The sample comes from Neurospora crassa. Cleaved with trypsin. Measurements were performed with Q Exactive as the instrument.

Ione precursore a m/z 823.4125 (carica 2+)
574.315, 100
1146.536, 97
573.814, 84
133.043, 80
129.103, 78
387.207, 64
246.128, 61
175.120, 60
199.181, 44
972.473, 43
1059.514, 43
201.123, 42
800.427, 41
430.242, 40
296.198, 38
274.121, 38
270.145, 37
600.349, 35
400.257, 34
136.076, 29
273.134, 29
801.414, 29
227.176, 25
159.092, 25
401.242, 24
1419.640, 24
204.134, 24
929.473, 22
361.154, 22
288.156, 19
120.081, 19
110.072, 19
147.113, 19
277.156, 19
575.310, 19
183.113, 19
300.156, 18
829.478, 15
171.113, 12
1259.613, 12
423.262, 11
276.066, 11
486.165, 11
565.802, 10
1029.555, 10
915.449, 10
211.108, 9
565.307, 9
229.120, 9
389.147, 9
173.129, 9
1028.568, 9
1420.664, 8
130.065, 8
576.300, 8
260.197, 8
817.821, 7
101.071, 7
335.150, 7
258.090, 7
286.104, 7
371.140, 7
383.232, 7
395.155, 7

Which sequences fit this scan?
ILC(cam)LSSGDAEGLGPTR (confidence 99%)

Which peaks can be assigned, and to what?
1146.536 = y12 | 133.043 = imm C(cam) | 387.207 = b3 | 175.120 = y1 | 199.181 = a2 | 972.473 = y10 | 1059.514 = y11 | 800.427 = y8 | 430.242 = y4 | 270.145 = internal-LSS-H2O | 600.349 = y6 | 227.176 = b2 | 1419.640 = y14 | 361.154 = internal-C(cam)LS | 288.156 = internal-LSS | 300.156 = internal-EGL | 1259.613 = y13 | 915.449 = y9

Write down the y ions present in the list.
y1, y4, y6, y8, y9, y10, y11, y12, y13 and y14.

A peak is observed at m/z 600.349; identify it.
m/z 600.349 corresponds to y6, i.e. the last 6 residues (GLGPTR), charge 1+.

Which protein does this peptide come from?
N-acetylglucosaminylphosphatidylinositol deacetylase (NCU09510, Q7S1Q5), residues 69 to 84.

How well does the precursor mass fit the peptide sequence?
The calculated m/z comes out at 823.4143, for an error of -2.2 ppm.